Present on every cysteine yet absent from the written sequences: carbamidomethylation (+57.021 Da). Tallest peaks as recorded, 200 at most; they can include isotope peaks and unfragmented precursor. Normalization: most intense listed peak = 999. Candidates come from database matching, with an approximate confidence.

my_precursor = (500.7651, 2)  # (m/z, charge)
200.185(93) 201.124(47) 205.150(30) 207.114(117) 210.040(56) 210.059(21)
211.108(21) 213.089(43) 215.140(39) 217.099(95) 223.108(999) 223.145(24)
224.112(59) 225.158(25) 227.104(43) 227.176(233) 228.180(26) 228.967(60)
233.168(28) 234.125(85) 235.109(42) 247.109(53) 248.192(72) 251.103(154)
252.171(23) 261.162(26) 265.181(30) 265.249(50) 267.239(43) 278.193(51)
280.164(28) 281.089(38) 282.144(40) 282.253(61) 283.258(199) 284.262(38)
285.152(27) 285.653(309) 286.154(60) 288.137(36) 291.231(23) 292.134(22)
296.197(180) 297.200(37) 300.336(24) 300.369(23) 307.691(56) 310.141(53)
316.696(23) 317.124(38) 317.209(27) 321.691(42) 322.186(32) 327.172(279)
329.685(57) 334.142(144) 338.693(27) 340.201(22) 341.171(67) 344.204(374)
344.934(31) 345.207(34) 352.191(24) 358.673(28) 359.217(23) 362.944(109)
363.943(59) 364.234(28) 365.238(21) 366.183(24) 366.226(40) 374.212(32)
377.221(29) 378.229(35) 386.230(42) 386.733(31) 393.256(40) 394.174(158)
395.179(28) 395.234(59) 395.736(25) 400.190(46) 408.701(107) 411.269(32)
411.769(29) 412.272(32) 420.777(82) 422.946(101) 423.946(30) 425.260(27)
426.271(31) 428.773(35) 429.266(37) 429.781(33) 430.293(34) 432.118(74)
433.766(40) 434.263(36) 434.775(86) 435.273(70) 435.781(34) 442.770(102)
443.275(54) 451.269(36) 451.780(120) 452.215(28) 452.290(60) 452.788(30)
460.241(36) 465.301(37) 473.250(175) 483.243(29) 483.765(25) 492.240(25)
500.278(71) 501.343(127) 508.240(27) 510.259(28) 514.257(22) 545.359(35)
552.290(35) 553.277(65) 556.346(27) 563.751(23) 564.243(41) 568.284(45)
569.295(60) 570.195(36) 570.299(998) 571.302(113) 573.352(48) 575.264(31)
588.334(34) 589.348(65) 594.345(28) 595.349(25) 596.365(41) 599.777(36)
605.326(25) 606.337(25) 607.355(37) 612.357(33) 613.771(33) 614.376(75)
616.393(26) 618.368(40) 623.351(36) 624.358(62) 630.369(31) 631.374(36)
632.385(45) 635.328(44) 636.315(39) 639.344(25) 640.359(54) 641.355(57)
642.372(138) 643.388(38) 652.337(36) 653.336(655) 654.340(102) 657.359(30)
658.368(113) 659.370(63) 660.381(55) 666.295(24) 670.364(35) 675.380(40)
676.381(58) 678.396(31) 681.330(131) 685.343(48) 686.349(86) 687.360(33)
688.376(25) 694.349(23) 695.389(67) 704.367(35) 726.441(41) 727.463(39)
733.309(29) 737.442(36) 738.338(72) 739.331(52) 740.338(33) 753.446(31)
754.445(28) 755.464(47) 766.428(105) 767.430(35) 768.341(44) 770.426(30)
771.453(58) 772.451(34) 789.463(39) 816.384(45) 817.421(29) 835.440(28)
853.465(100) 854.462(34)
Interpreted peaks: 207.114: a2; 766.428: y7; 853.465: y8; 217.099: b2-H2O; 695.389: y6; 235.109: b2; 366.226: y3; 465.301: y4; 288.137: b3-H2O; 767.430: y7 M+1; 854.462: y8 M+1; 265.181: y2; 835.440: y8-H2O; 594.345: y5
Peptide matches:
  FSATEVTNK[Label:2H(4)] (45%)
Neutral mass: 999.516 Da

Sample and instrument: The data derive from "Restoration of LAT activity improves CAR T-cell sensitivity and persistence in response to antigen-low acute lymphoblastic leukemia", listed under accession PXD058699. The sample derives from Homo sapiens. Conditions of this sample: strain: Jurkat (CD22BBz CAR clone) co-incubated with NALM6; material: cells; time: 15 min co-incubation; extract: phosphopeptides (TiO2 and Fe-NTA enrichment); fraction: high pH fraction 11. Proteins were proteolysed with trypsin. Which instrument and fragmentation? Q Exactive HF-X and HCD.